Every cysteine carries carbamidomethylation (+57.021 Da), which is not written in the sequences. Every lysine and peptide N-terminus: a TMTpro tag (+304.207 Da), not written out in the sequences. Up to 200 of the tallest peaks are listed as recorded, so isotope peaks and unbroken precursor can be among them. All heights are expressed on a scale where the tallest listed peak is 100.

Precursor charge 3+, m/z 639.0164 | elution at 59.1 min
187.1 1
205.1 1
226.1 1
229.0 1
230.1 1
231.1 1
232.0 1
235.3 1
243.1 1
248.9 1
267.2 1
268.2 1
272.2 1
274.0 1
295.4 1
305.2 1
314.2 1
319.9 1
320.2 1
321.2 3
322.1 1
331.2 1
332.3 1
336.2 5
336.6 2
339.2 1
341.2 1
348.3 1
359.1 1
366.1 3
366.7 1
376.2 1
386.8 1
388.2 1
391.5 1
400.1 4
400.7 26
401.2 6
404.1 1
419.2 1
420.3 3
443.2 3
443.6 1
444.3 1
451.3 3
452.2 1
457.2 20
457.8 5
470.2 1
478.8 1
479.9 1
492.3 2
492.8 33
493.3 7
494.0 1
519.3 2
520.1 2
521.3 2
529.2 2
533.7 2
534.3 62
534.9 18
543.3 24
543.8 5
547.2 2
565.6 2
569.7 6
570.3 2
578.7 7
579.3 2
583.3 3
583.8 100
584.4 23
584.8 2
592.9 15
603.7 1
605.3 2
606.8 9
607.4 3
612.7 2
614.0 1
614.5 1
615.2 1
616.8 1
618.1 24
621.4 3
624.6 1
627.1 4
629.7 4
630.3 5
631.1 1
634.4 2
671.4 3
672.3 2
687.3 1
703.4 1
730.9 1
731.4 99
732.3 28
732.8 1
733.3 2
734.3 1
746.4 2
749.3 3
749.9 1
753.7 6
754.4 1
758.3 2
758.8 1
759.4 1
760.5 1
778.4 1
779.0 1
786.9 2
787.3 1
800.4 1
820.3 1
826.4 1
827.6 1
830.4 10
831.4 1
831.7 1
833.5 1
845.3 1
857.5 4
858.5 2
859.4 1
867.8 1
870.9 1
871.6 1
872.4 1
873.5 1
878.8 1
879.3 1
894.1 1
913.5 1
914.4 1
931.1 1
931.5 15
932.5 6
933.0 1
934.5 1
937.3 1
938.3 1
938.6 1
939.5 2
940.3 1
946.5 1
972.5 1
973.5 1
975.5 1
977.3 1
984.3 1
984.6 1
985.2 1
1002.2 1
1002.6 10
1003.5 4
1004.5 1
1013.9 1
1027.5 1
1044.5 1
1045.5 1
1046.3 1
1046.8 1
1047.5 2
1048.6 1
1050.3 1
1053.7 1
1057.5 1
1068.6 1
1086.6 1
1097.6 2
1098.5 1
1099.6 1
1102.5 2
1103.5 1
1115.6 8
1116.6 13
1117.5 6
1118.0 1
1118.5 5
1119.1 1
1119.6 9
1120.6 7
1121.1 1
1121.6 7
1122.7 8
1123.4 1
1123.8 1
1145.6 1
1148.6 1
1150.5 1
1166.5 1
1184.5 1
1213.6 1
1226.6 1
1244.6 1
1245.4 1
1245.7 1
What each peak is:
  336.2 b3 2+
  400.1 y3
  400.7 b4 2+
  457.2 b5 2+ or y8-H2O 2+
  492.8 b6 2+
  534.3 b2
  543.3 b7 2+
  583.8 b8-H2O 2+
  592.9 b8 2+
  671.4 b3
  672.3 b3 13C
  731.4 y6
  732.3 y6 13C
  746.4 y13-H2O 2+
  830.4 y7
  831.4 y7 13C
  931.5 y8
  932.5 y8 13C
  1002.6 y9
  1003.5 y9 13C
  1115.6 y10
Rank 1: TQHELATVPSFPQR - very high
PTMs: only the fixed ones; Formula: C79[13C]7H136N22[15N]2O25; Monoisotopic mass: 1914.0284 Da; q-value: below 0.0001; From protein: Flavin-dependent thymidylate synthase (thyX, A0A291QGQ0); Observed mass: 1914.027 Da

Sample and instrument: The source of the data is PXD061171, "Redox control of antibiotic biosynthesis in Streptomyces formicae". The sample analysed here came from Streptomyces formicae. Sample details: material: whole-cell biomass; medium: SFM agar; time: 5 days growth. The protease here was trypsin. MS/MS on Orbitrap Eclipse, fragmentation by CID. Fragments were measured at unit resolution, so match them within 0.5 m/z.